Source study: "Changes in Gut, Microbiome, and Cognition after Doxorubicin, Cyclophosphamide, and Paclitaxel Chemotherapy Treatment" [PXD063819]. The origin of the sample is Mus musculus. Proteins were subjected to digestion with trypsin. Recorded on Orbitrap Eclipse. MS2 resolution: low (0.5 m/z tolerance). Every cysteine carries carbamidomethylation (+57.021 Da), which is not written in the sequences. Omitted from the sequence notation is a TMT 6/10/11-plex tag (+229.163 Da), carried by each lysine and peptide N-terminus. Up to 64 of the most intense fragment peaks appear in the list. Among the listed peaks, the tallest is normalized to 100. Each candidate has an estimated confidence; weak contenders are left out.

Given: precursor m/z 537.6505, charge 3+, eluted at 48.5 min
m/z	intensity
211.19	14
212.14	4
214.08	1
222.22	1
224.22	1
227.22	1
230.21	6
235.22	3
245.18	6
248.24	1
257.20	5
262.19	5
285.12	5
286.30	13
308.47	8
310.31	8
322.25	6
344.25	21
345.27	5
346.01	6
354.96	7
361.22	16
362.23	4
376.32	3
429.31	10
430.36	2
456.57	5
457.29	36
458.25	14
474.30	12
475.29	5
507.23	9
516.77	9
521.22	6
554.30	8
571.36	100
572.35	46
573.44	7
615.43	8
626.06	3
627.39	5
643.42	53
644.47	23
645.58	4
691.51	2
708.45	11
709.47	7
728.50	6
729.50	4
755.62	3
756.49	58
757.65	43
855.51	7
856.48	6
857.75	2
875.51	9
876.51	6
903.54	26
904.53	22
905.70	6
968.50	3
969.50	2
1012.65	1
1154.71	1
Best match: NLWLFHPIVSR
Match confidence: almost certain, 99%
Chemical formula: C75[13C]4H120N19[15N]O16
Calculated monoisotopic mass: 1609.9296 Da
Mass error: +0.1 ppm
Explained intensity: 69%
Protein match: N-fatty-acyl-amino acid synthase/hydrolase PM20D1 (Pm20d1, Q8C165)
Protein positions: 313-323
Observed mass: 1609.930 Da
Fragment assignments:
y_2-NH3	245.18
y_2	262.19
y_5^2	286.30
b_1	344.25
y_6^2	354.96
y_3	361.22
y_3 isotope	362.23
a_2	429.31
b_2	457.29
b_2 isotope	458.25
y_4	474.30
y_4 isotope	475.29
y_5-NH3	554.30
y_5	571.36
y_5 isotope	572.35
a_3	615.43
b_3	643.42
b_3 isotope	644.47
y_6	708.45
y_6 isotope	709.47
a_4	728.50
b_4	756.49
y_7	855.51
a_5	875.51
b_5	903.54
y_8	968.50
y_9	1154.71